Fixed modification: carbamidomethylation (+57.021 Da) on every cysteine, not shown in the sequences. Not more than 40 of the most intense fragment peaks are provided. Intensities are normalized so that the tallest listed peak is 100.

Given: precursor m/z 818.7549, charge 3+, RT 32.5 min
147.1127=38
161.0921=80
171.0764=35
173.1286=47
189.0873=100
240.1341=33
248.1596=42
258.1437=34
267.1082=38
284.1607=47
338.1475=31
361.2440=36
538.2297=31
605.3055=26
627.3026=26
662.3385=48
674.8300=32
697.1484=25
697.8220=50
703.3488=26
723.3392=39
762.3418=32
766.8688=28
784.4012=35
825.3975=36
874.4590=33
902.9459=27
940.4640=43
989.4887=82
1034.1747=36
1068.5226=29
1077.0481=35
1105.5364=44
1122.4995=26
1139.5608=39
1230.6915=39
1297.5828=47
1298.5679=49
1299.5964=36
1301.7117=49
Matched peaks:
147.1127	y1
161.0921	a2
171.0764	b2-H2O
189.0873	b2
240.1341	internal-SLG-H2O
248.1596	y2
258.1437	internal-SLG
267.1082	internal-EH
284.1607	b3-H2O
338.1475	internal-AEH
361.2440	y3
784.4012	y14²⁺
874.4590	y8
989.4887	y9
1068.5226	y20-NH3²⁺
1077.0481	y20²⁺
1230.6915	y11
1301.7117	y12
Match: TSLGSLQAEHEAKLDEAQANLTK
Confidence: strong, 90%
Alternatives: -
Mods: none
Formula: C103H172N30O39
Monoisotopic mass: 2453.2398 Da
Error: +1.3 ppm
Explained intensity: 51%
Bond coverage: 10 of 22
From protein: Uncharacterized protein (MMYC01_209311, A0A175VU27)
Protein positions: 366-388
Taxon: Madurella mycetomatis
Measured neutral mass: 2453.243 Da
Residues the ladder does not order: T1-S2, G4-E9, H10-E11, K13-L14, E16-N20

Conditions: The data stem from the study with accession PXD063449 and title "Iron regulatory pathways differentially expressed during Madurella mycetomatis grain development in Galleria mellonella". Taxon: Madurella mycetomatis. The sample: strain: MM55; material: mycelia; treatment: iron limitation; time: 7 days; medium: iron-deplete yeast nitrogen base with glucose and glutamine, pH 6.5; extract: SDS lysate, FASP tryptic digest. The protein sample was treated with trypsin for digestion. For these measurements the instrument was Q Exactive and fragmentation was done by HCD.